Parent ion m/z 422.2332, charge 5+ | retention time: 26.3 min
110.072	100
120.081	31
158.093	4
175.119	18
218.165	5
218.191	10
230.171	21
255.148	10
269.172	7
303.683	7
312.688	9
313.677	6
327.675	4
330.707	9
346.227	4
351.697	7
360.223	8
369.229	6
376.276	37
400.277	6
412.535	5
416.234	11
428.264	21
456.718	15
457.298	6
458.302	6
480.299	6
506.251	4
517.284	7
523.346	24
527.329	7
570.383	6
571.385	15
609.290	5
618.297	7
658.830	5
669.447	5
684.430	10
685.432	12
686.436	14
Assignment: (+229.16)-GETHEEVHSVLHFK(+229.16)
Conf.: 99%
Precursor error: +1.5 ppm | Share of listed intensity explained: 58% | Cleavages seen: 10 of 13 | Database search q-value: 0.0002 | Source protein: Heparin cofactor 2 (Serpind1, Q64268) | Species: Rattus norvegicus | Residues whose order the peaks leave open: G1-E2, V10-L11
Peaks accounted for:
- 376.276: y1
- 523.346: y2
- 330.707: y3^2+
- 480.299: y6^2+
- 416.234: b2
- 517.284: b3
- 327.675: b4^2+
- 456.718: b6^2+
- 506.251: b7^2+
- 618.297: b9^2+
- 412.535: b9^3+
- 609.290: b9-18^2+
- 658.830: b10-18^2+
- 110.072: Imm-H
- 120.081: Imm-F
- 230.171: cleaved tag

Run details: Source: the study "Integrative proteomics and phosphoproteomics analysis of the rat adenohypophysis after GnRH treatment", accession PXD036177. The sample analysed here came from Rattus norvegicus. Experimental condition: material: adenohypophysis; multiplexed conditions: negative control and GnRH (gonadorelin) treated. Peptides were produced with trypsin as the protease. Which instrument and fragmentation? Q Exactive HF and HCD.